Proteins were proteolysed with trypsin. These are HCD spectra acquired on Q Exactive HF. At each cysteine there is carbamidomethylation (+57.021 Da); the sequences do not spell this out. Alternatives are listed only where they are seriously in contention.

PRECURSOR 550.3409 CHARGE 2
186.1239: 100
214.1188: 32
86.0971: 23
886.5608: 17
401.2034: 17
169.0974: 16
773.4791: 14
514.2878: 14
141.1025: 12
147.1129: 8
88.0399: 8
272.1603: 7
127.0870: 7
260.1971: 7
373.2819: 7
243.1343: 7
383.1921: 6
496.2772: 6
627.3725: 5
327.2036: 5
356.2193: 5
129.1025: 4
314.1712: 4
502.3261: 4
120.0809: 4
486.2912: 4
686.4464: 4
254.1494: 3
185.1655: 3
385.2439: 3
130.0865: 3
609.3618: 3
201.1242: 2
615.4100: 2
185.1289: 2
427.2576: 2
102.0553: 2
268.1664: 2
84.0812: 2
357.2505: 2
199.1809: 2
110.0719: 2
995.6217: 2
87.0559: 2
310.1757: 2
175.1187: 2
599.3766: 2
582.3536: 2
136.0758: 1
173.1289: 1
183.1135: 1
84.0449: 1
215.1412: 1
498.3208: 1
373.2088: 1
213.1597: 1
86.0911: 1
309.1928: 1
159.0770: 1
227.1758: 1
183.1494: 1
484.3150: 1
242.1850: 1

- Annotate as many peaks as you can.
  y1+ +K = 147.11; y2+ +I = 260.20; y3+ +I = 373.28; y4+ +E = 502.33; y5+ +L = 615.41; y6+ +A = 686.45; y7+ +S = 773.48; y8+ +L = 886.56; b2+ +NV = 214.12; b3+ +L = 327.20; y1-H2O+ = 129.10; y1-NH3+ = 130.09; y2-H2O+ = 242.19; y4-H2O+ = 484.32; b3-H2O+ = 309.19; b3-NH3+ = 310.18; a1+ = 87.06; a2+ = 186.12; int SA = 159.08; int LS-CO = 173.13; int LS-H2O = 183.11; int AL = 185.13; int VL-CO = 185.17; int II-CO = 199.18; int LS = 201.12; int VL = 213.16; int LE-CO = 215.14; int II = 227.18; int LE = 243.13; int LSA-H2O = 254.15; int LSA = 272.16; int ALE = 314.17; int LEI = 356.22; int LSAL = 385.24; int SALE = 401.20; int ALEI = 427.26; Imm-E-H2O = 84.04; Imm-K-NH3 = 84.08; Imm-L/I = 86.10; Imm-E = 102.06

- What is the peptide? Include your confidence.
  - NVLSALEIIK (prob. 0.99)

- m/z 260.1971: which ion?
  m/z 260.1971 is labelled y2+, which refers to the last 2 residues (IK), charge 1+.